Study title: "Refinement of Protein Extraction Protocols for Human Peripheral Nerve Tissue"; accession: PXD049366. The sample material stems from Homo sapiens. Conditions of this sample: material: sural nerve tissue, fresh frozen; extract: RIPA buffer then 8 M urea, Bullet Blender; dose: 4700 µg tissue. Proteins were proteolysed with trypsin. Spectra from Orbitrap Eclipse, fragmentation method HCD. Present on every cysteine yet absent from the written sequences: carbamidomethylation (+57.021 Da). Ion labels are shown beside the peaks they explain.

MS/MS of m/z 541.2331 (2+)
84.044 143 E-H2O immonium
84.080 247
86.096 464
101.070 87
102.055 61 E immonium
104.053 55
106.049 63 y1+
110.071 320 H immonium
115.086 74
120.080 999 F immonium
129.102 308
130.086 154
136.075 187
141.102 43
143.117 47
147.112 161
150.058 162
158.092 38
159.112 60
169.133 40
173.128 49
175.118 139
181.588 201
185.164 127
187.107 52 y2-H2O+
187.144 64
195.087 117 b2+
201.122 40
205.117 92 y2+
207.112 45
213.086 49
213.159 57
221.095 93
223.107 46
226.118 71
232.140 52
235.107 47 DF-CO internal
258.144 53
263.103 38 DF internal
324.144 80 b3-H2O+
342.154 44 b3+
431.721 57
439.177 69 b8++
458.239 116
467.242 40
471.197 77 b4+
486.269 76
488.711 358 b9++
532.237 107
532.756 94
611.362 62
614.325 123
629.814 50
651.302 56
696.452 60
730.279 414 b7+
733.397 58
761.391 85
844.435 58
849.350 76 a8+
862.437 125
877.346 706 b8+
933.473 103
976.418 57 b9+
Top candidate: HGFESGDFVS
ID confidence: 0.99
Other candidates: none
Calculated monoisotopic mass: 1080.4512 Da
Mass error: +0.4 ppm
Share of listed intensity explained: 46%
Protein: Ubiquitin-like modifier-activating enzyme 1 (UBA1, P22314)
Position in protein: 240-249
Organism: Homo sapiens
Specificity: one end was not made by the enzyme
Order taken from the database: H1-G2, S5-D7